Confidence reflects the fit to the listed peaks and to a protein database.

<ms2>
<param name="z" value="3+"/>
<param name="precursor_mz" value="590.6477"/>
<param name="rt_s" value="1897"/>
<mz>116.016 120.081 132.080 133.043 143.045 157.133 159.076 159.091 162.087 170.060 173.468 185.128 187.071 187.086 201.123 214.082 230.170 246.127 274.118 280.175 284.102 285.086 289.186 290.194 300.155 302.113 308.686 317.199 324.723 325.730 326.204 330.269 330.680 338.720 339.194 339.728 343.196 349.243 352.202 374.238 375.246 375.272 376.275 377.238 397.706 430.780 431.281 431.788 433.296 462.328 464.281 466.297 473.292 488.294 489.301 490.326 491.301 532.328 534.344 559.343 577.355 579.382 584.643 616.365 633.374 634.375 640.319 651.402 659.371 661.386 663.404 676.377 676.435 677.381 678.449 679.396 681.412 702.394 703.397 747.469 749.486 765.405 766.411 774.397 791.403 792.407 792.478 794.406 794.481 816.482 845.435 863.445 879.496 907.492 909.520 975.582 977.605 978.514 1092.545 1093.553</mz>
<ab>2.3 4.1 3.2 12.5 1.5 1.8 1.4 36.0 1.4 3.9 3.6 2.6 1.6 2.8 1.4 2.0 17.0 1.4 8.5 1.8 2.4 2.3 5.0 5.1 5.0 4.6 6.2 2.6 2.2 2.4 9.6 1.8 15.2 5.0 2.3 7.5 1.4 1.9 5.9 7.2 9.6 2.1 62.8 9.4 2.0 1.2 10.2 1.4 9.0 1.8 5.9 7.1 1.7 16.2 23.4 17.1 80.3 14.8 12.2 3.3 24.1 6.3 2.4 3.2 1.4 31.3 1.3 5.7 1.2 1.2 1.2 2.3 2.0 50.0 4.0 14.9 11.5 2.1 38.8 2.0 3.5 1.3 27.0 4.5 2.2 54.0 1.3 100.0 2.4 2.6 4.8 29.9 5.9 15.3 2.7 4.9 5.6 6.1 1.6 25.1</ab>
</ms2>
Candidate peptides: {"(tmt)-FLSGC(cam)IADWDK(tmt)": "99%"}
PTMs: a TMT 6/10/11-plex tag on the N-terminus, carbamidomethylation on C5 and a TMT 6/10/11-plex tag on K11
Mass error: -0.6 ppm
Cleavages seen: 10 of 10
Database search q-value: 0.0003
Source protein: Methyltransferase-like protein (CTHT_0029030, G0S816)
Species: Chaetomium thermophilum
Measured neutral mass: 1768.921 Da
Assigned peaks: y1 +K(tmt) 376.275 | y2 +D 491.301 | y3 +W 677.381 | y3++ 339.194 | y4 +D 792.407 | y5 +A 863.445 | b1 +(tmt)-F 377.238 | b2 +L 490.326 | b3 +S 577.355 | b4 +G 634.375 | b5 +C(cam) 794.406 | b6 +I 907.492 | b8 +AD 1093.553 | y2-H2O 473.292 | y3-H2O 659.371 | y3-NH3++ 330.680 | y4-H2O 774.397 | y5-H2O 845.435 | b3-H2O 559.343 | b4-H2O 616.365 | a1 349.243 | a2 462.328 | a5 766.411 | a6 879.496 | parent-H2O+++ 584.643 | IA-CO internal 157.133 | AD-CO internal 159.076 | IA internal 185.128 | AD internal 187.071 | LS internal 201.123 | DW-CO internal 274.118 | IAD internal 300.155 | DW internal 302.113 | immonium F 120.081 | immonium C(cam) 133.043 | immonium W 159.091 | tag ion 230.170

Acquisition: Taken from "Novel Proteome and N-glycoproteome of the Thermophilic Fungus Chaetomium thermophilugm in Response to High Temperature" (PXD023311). Source organism: Thermochaetoides thermophila. The sample: strain: CGMCC 3.17990; material: mycelium; medium: CCM medium; time: 3 days growth; temperature: 30, 50 and 55 °C mixed in one TMT set; fraction: 8. The protease used was trypsin. The instrument was Q Exactive Plus, and the fragmentation method was HCD.